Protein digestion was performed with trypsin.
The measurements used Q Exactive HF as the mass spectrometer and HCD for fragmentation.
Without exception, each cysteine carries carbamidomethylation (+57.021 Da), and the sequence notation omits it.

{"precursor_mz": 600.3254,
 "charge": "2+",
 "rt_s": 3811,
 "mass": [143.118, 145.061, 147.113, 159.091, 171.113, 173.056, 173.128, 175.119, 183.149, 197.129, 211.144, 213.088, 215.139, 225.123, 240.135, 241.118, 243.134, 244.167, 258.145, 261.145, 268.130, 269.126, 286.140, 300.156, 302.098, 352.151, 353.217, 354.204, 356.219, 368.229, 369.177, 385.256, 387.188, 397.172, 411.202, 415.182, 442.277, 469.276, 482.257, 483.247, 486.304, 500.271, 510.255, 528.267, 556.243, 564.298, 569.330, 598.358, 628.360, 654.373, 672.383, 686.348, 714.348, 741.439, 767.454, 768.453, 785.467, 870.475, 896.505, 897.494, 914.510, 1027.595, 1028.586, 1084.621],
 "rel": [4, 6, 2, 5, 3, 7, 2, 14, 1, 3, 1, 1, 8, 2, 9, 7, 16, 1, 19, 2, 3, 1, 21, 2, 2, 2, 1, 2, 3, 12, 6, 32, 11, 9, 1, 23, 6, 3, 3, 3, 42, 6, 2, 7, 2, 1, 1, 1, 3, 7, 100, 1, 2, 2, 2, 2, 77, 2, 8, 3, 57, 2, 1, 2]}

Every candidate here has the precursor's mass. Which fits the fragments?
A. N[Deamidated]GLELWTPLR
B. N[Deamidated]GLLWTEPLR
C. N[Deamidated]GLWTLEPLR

N[Deamidated]GLELWTPLR, labeled A.

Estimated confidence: 99%
Matched peaks:
  175.119 y1
  385.256 y3
  486.304 y4
  672.383 y5
  785.467 y6
  914.510 y7
  1027.595 y8
  1084.621 y9
  173.056 b2
  286.140 b3
  415.182 b4
  528.267 b5
  714.348 b6
  368.229 y3-NH3
  469.276 y4-NH3
  654.373 y5-H2O
  767.454 y6-H2O
  896.505 y7-H2O
  268.130 b3-H2O
  397.172 b4-H2O
  510.255 b5-H2O
  145.061 a2
  258.145 a3
  387.188 a4
  500.271 a5
  686.348 a6
  143.118 int(GL-CO)
  171.113 int(GL)
  183.149 int(PL-CO)
  211.144 int(PL)
  215.139 int(LE-CO)
  225.123 int(LE-H2O)
  243.134 int(LE)
  300.156 int(GLE)
  356.219 int(LEL)
  159.091 imm. W